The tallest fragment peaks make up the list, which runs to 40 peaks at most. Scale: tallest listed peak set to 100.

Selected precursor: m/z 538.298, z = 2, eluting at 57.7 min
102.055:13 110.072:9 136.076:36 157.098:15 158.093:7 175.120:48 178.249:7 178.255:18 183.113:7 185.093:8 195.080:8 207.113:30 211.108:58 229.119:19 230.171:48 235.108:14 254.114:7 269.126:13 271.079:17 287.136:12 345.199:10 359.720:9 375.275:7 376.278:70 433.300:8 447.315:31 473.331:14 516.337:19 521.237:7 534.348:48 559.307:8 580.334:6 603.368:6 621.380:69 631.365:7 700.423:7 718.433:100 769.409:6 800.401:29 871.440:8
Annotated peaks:
102.055 → a(1)
157.098 → int. PS-CO
185.093 → int. PS
211.108 → b(2)-H2O
229.119 → b(2)
230.171 → whole tag
359.720 → y(5)++
376.278 → y(1)
447.315 → y(2)
516.337 → y(3)-H2O
534.348 → y(3)
603.368 → y(4)-H2O
621.380 → y(4)
700.423 → y(5)-H2O
718.433 → y(5)
ID: [Acetyl]-SVEPSSAK[TMT6plex] (0.99)
Modifications: acetylation on the N-terminus and a TMT 6/10/11-plex tag on K8; Molecular formula: C43[13C]4H79N10[15N]O17; Explained intensity: 60%; Bonds covered: 6 of 7; Protein match: Efflux transporter, RND family, MFP subunit (Dhaf_4678, B8FXS4); Location: 2-9; Species: Desulfitobacterium hafniense; Neutral mass: 1074.581 Da

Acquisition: The specimen is from Desulfitobacterium hafniense DCB-2. Sample conditions: strain: DCB-2; material: cells; extract: OFF-Gel peptide fraction; fraction: 01. The protease used was trypsin. Measured on Orbitrap Fusion Lumos (HCD).